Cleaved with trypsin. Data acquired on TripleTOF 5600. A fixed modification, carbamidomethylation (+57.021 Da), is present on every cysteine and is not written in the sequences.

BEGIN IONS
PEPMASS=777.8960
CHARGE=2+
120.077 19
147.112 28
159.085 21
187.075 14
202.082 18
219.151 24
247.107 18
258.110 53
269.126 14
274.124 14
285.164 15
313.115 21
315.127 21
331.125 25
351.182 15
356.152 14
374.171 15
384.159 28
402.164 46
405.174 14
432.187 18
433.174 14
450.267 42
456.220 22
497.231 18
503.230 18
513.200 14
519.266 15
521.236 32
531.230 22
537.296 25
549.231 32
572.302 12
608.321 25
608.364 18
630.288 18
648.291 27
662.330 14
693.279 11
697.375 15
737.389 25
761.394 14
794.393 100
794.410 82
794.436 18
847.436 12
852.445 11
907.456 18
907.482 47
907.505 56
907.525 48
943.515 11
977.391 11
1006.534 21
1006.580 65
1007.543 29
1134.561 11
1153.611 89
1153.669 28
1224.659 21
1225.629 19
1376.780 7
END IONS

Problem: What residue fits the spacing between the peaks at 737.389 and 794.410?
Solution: Taking the difference yields 57.021, in agreement with glycine (G), residue mass 57.021.

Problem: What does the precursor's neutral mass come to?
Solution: From (m/z − 1.00728) × 2 we get 1553.777 Da.

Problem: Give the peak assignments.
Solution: 147.112 y(1)+, 450.267 y(4)+, 537.296 y(5)+, 737.389 y(7)+, 794.410 y(8)+, 907.482 y(9)+, 1153.611 y(11)+, 1224.659 y(12)+, 202.082 b(3)+, 331.125 b(4)+, 402.164 b(5)+, 549.231 b(6)+, 648.291 b(7)+, 761.394 b(8)+, 313.115 b(4)-H2O+, 384.159 b(5)-H2O+, 531.230 b(6)-H2O+, 630.288 b(7)-H2O+, 521.236 a(6)+, 258.110 internal GEA, 315.127 internal GGEA, 405.174 internal GEAF

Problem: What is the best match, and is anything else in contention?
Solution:
1. SGGEAFVLGEASGFVK (near certain)